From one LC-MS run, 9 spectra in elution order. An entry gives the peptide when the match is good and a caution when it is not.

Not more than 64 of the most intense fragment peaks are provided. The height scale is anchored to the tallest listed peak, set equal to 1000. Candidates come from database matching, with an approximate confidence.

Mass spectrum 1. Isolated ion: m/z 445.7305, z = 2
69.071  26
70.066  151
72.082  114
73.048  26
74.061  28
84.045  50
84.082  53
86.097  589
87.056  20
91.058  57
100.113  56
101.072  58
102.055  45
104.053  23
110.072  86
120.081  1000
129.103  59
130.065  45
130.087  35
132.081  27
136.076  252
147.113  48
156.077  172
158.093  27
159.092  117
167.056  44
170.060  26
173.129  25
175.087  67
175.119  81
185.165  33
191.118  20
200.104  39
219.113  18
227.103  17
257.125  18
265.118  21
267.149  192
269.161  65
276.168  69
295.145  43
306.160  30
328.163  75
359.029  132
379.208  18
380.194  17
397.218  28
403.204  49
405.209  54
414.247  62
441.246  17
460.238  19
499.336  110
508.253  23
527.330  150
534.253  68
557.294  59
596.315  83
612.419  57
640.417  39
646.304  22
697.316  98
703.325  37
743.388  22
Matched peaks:
ion	m/z
immonium F	120.081
immonium L/I	86.097
a2	267.149
y1	156.077
immonium H	110.072
y5	596.315
AQQ internal	328.163
y2	269.161
immonium Q	101.072
immonium Q-NH3	84.045
b2	295.145
AQ internal	200.104
y3	397.218
y4-NH3	508.253
y6	743.388
FA-CO internal	191.118
y3-H2O	379.208
QQ internal	257.125
FA internal	219.113
AQQL internal	441.246
y3-NH3	380.194
Matches:
- FFAQQLH (prob. 65%)
- anything else (prob. 35%)
Precursor neutral mass: 889.446 Da

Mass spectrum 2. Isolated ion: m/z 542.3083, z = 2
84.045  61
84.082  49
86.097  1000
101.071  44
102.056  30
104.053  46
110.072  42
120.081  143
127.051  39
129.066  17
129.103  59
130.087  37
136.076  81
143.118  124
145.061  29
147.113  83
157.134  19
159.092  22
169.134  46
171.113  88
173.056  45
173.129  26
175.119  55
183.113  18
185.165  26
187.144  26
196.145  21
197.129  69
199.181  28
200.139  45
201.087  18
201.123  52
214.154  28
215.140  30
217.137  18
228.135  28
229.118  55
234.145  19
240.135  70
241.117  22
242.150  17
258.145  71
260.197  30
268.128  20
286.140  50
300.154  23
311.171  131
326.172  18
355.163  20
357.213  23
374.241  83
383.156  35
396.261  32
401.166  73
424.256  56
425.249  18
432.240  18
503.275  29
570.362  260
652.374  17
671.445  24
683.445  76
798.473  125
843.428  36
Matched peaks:
ion	m/z
immonium L/I	86.097
y5	570.362
PVN internal	311.171
y7	798.473
GI-CO internal	143.118
GI internal	171.113
y3	374.241
y1	147.113
y6	683.445
b4	401.166
a3	258.145
PV internal	197.129
y1-H2O	129.103
LPVN internal	424.256
ID internal	229.118
ID-CO internal	201.123
b3	286.140
immonium K-NH3	84.082
PV-CO internal	169.134
NI-CO internal	200.139
b2	173.056
y1-NH3	130.087
b4-H2O	383.156
y2	260.197
a2	145.061
NI internal	228.135
y3-NH3	357.213
b3-H2O	268.128
DLP internal	326.172
Matches:
- N[+0.9840]GIDLPVNIK (prob. 98%)
Modified residues: deamidation on N1
Formula: C48H82N12O16
Share of listed intensity explained: 71%
Precursor neutral mass: 1082.602 Da

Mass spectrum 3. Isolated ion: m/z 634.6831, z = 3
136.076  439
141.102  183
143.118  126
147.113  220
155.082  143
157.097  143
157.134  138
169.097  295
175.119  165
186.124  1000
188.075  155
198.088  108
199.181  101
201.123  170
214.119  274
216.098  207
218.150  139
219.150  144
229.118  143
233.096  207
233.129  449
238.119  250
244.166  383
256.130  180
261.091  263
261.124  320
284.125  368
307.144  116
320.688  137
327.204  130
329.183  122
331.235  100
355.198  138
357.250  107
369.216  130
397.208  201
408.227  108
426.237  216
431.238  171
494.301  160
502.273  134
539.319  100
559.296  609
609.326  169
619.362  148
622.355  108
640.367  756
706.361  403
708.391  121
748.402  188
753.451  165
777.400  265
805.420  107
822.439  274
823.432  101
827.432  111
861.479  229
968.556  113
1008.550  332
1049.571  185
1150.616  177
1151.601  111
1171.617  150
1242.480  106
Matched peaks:
ion	m/z
a2	186.124
immonium Y	136.076
b2	214.119
y7	822.439
PGT-H2O internal	238.119
y1	147.113
PGTVA internal	426.237
TGG internal	216.098
y10	1049.571
PGT internal	256.130
y11	1150.616
y2-NH3	201.123
y5	609.326
y4	494.301
y2	218.150
VPGT internal	355.198
INV internal	327.204
GTVA internal	329.183
y6	708.391
TGG-H2O internal	198.088
y7-NH3	805.420
y3	331.235
PGTVAL internal	539.319
Matches:
- NVPGTVALTGGINVDYLAK (prob. 99%)
Modified residues: none
Formula: C85H140N22O27
Share of listed intensity explained: 36%
Precursor neutral mass: 1901.027 Da
Peptide ends: one end was not made by the enzyme

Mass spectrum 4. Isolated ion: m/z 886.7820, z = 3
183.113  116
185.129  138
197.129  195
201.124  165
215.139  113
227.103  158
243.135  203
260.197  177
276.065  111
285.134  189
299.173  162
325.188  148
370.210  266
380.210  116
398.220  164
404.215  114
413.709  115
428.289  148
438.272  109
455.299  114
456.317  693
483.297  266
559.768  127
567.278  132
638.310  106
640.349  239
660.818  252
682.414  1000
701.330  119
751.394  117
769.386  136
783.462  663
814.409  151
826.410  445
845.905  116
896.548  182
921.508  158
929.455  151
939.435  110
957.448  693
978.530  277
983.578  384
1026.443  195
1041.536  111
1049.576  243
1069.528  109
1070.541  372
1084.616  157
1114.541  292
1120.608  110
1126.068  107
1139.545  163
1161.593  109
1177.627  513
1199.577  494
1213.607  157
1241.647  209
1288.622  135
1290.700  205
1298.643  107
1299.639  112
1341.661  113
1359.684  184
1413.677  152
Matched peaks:
ion	m/z
y6	682.414
y4	456.317
b8	957.448
y7	783.462
b10	1199.577
b7	826.410
y9	983.578
b9	1070.541
b5	640.349
LE internal	243.135
PV internal	197.129
b2	285.134
y12	1359.684
y8	896.548
y2	260.197
SL internal	201.124
b3	398.220
PE internal	227.103
y10	1084.616
b12	1413.677
a8	929.455
b6	769.386
b3-H2O	380.210
SL-H2O internal	183.113
b7++	413.709
y12-H2O	1341.661
LT internal	215.139
b11 isotope	1299.639
DC[+57.0215] internal	276.065
b8-H2O	939.435
b11	1298.643
Matches:
- HFILEEGMLEVDC[+57.0215]TSLTPEPVLK picked at isotope +1 (prob. 99%)
Modified residues: carbamidomethylation on C13
Formula: C118H189N27O38S2
Share of listed intensity explained: 59%
Precursor neutral mass: 2657.324 Da (M+1 peak)

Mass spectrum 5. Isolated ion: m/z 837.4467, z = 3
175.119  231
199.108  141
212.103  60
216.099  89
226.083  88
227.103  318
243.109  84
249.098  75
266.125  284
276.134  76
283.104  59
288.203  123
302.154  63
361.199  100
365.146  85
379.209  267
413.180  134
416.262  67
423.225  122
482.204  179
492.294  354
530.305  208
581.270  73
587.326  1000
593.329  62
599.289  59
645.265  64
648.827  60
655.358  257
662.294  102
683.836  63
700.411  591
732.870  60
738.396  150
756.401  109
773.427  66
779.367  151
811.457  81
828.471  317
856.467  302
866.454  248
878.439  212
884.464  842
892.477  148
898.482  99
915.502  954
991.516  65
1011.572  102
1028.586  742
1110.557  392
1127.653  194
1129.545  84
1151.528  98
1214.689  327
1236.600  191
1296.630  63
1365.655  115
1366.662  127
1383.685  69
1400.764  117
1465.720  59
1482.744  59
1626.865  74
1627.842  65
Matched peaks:
ion	m/z
y5	587.326
y8	915.502
b7	884.464
y9	1028.586
y6	700.411
b9	1110.557
b4	492.294
y11	1214.689
PE internal	227.103
y7	828.471
a7	856.467
b2	266.125
b3	379.209
b5	655.358
b7-H2O	866.454
y1	175.119
y4	530.305
y10	1127.653
b6-H2O	738.396
PE-CO internal	199.108
PEW internal	413.180
b11-H2O isotope	1366.662
y2	288.203
y12	1400.764
b11-H2O	1365.655
b6	756.401
b3-H2O	361.199
y8-NH3	898.482
SQ internal	216.099
NQ internal	243.109
b2-NH3	249.098
y14	1626.865
y3	416.262
b10	1296.630
b10++	648.827
b12-H2O++	732.870
b12	1482.744
b12-NH3	1465.720
Matches:
- HQIIYTQPEWSVLSQIGNQLR (prob. 99%)
Modified residues: none
Formula: C113H176N32O33
Share of listed intensity explained: 80%
Precursor neutral mass: 2509.318 Da
Peptide ends: one end was not made by the enzyme

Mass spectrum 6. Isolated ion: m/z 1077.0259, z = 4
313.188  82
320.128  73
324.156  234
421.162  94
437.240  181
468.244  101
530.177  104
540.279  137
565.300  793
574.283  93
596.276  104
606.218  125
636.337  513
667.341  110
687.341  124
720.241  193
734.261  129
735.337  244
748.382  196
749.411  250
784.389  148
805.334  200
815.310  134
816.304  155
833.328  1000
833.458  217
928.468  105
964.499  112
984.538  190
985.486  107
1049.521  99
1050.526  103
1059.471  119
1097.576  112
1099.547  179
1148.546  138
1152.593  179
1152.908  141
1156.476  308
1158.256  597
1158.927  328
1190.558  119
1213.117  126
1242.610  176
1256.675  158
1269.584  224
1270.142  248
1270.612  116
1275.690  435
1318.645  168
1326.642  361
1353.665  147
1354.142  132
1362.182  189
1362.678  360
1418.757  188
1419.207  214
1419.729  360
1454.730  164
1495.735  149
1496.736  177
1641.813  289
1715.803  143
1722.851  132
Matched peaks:
ion	m/z
b7	833.328
PPELQ internal	565.300
y31+++	1158.256
PPELQA internal	636.337
y11	1275.690
y24++	1362.678
b10	1156.476
y14	1641.813
y22++	1270.142
PPE internal	324.156
b11	1269.584
y7	833.458
y25++	1419.207
a7	805.334
PPEL internal	437.240
y23-NH3++	1318.645
y26++	1454.730
b7-NH3	816.304
y24-H2O++	1353.665
PTNNI internal	540.279
b7-H2O	815.310
y24-NH3++	1354.142
y15-H2O	1722.851
b6	734.261
y12-NH3++	687.341
y19++	1097.576
y28+++	1050.526
PELQ internal	468.244
LQA internal	313.188
Matches:
- LDGC[+57.0215]C[+57.0215]QVPPELQALANDN[+0.9840]DVQLLVHNDPTPFPTNNIFK (prob. 45%)
- LDGC[+57.0215]C[+57.0215]QVPPELQALAN[+0.9840]DNDVQLLVHNDPTPFPTNNIFK (prob. 20%)
- LDGC[+57.0215]C[+57.0215]QVPPELQALANDNDVQLLVHNDPTPFPTNNIFK picked at isotope +1 (prob. 10%)
- LDGC[+57.0215]C[+57.0215]QVPPELQALANDNDVQ[+0.9840]LLVHNDPTPFPTNNIFK (prob. 5%)
- anything else (prob. 20%)
Precursor neutral mass: 4304.074 Da

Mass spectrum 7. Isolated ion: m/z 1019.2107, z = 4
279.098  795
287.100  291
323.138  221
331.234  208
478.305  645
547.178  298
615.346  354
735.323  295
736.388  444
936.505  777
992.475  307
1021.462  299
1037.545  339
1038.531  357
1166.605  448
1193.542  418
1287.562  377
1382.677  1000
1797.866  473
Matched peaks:
ion	m/z
y12	1382.677
b2	279.098
y8	936.505
y4	478.305
y10	1166.605
y6	736.388
y9	1037.545
b5-H2O	547.178
DGN internal	287.100
y3	331.234
Matches:
- YDGNDIENPAFMEHEVNHYIDSVTDETSLEEFLAK picked at isotope +2 (prob. 50%)
- anything else (prob. 50%)
Precursor neutral mass: 4072.814 Da (M+2 peak)

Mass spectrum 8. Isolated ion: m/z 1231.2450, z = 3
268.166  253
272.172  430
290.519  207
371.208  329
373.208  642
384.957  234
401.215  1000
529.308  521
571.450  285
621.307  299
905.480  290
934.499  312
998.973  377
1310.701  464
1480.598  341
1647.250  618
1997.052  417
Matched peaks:
ion	m/z
y3	401.215
y4	529.308
y7	934.499
PGI internal	268.166
Matches:
- MPGISAEESGETQTFETEDDILDFLEYLKPER picked at isotope +2 (prob. 60%)
- anything else (prob. 40%)
Precursor neutral mass: 3690.713 Da (M+2 peak)

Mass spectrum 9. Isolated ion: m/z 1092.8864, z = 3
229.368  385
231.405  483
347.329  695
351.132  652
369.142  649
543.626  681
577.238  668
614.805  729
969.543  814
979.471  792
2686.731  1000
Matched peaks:
ion	m/z
b10	969.543
y9	979.471
Matches:
- IPAGISMLSVEQEVEGDDTLVLDAVLMSDTK picked at isotope +1 (prob. 60%)
- anything else (prob. 40%)
Precursor neutral mass: 3275.637 Da (M+1 peak)

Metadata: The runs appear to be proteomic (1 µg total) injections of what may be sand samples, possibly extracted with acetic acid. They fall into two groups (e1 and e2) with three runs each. Protease for the digest: trypsin. MS/MS fragmentation: HCD.